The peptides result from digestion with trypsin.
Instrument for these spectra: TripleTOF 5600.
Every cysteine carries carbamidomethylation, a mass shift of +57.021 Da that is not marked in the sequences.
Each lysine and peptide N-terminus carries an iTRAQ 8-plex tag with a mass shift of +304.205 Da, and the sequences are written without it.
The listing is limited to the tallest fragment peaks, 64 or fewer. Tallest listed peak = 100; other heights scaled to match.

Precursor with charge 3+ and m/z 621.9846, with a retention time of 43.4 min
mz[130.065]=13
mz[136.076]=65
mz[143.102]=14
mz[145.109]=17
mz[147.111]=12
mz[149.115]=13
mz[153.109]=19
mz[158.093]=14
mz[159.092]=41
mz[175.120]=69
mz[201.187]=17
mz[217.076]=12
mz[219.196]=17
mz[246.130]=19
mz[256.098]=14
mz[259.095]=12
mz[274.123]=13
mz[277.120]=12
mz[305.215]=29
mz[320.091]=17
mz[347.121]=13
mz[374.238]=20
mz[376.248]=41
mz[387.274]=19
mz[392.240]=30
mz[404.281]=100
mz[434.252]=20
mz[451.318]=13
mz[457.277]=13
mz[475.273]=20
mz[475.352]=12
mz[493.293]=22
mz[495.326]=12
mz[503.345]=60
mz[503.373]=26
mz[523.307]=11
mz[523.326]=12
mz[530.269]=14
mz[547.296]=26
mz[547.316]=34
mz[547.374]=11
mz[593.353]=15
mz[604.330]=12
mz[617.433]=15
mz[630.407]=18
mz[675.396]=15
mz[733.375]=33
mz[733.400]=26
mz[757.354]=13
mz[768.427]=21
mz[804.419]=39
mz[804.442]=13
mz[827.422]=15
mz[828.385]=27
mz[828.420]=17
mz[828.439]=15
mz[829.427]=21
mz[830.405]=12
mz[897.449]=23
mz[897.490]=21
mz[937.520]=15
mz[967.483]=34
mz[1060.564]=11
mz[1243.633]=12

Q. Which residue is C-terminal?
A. That is arginine (R).

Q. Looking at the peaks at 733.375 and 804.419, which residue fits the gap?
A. Gap of 71.044 observed, consistent with residue mass 71.037 for alanine (A).

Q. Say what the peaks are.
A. 175.120 y1+ | 387.274 y3+ | 547.296 y4+ | 733.375 y5+ | 804.419 y6+ | 967.483 y7+ | 392.240 b1+ | 493.293 b2+ | 768.427 b4+ | 897.449 b5+ | 158.093 y1-NH3+ | 530.269 y4-NH3+ | 475.273 b2-H2O+ | 604.330 b3-NH3+ | 593.353 a3+ | 136.076 immonium Y | 159.092 immonium W | 305.215 whole tag

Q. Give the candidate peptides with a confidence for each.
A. STQFEYAWCLVR [0.99]

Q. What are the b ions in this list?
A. b1, b2, b4 and b5.

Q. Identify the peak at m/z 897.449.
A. The peak at m/z 897.449 belongs to b5+, i.e. the first 5 residues (STQFE), charge 1+.